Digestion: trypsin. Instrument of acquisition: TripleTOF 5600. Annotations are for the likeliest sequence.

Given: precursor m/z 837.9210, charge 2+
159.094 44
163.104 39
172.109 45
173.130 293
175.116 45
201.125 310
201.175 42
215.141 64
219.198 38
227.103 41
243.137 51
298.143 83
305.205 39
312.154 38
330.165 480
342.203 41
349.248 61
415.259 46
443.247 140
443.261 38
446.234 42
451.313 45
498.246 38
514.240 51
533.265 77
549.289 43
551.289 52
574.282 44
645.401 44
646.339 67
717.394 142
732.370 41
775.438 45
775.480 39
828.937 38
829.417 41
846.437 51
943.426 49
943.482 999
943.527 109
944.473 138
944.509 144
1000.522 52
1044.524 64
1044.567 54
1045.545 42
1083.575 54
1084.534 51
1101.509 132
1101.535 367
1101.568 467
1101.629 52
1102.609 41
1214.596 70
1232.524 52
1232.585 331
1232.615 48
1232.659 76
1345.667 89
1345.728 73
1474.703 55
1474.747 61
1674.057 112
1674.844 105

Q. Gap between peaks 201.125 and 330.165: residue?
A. Observed difference: 129.040. Matching residue: glutamate (E). Residue mass: 129.043.

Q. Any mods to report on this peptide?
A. No modification to report.

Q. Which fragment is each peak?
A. y1 at 175.116, y4 at 446.234, y5 at 533.265, y6 at 646.339, y7 at 717.394, y8 at 846.437, y9 at 943.482, y10 at 1044.524, y11 at 1101.568, y11^2+ at 551.289, y12 at 1232.585, y13 at 1345.667, y14 at 1474.703, b2 at 201.125, b3 at 330.165, b4 at 443.247, b5 at 574.282, b7 at 732.370, b8 at 829.417, y11-NH3 at 1084.534, y12-H2O at 1214.596, b3-H2O at 312.154, a2 at 173.130, int PE at 227.103, int VEL at 342.203

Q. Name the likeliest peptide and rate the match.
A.
* TVELMGTPEAISAAER	almost certain, 99%

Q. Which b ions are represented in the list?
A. b2, b3, b4, b5, b7 and b8.

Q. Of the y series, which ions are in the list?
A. y1, y4, y5, y6, y7, y8, y9, y10, y11, y12, y13 and y14.

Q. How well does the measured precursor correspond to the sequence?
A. That is an error of -1.2 ppm, since the calculated m/z is 837.9220.